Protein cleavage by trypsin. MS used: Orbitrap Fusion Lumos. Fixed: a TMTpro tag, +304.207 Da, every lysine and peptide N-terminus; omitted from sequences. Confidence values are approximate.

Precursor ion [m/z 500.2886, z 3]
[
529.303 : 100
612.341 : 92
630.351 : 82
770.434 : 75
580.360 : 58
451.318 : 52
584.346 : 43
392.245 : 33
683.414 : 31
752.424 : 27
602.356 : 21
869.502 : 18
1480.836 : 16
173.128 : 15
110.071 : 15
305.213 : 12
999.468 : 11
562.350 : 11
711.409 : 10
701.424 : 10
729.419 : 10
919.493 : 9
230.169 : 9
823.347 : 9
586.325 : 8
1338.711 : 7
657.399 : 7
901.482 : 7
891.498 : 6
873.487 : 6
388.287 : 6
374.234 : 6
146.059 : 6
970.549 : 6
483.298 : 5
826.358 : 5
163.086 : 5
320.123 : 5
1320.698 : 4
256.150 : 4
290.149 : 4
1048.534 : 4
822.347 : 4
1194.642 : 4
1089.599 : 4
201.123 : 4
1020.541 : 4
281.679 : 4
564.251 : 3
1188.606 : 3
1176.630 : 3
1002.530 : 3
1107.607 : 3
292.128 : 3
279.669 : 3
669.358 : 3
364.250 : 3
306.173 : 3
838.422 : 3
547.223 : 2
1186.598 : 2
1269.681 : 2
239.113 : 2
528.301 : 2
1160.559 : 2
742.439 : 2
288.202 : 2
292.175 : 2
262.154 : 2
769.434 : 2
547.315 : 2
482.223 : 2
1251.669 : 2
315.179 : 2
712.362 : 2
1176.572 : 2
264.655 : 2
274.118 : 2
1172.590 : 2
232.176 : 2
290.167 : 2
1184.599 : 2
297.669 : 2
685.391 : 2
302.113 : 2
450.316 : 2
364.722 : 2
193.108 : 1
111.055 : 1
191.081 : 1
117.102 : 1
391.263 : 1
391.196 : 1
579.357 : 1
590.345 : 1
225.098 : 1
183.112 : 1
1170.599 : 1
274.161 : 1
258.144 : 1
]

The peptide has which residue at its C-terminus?
K = lysine.

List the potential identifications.
SHTVW[Trp->Kynurenin]EK
ID confidence: strong, 90%
Not ruled out: none found

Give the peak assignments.
y1 (451.318), y2 (580.360), y3 (770.434), y4 (869.502), y5 (970.549), y6 (1107.607), b1 (392.245), b2 (529.303), b3 (630.351), b4 (729.419), b5 (919.493), b6 (1048.534), y2-H2O (562.350), y2-H2O²⁺ (281.679), y3-H2O (752.424), y6-H2O (1089.599), b2-H2O²⁺ (256.150), b3-H2O (612.341), b4-H2O (711.409), b5-H2O (901.482), a1 (364.250), a3 (602.356), a4 (701.424), a5 (891.498), a6 (1020.541), internal TV-CO (173.128), internal TV-H2O (183.112), internal TV (201.123), internal HT (239.113), internal VW[Trp->Kynurenin]-CO (262.154), internal VW[Trp->Kynurenin] (290.149), internal W[Trp->Kynurenin]E-CO (292.128), internal W[Trp->Kynurenin]E-H2O (302.113), internal W[Trp->Kynurenin]E (320.123), internal TVW[Trp->Kynurenin] (391.196), Imm-H (110.071), whole tag (305.213)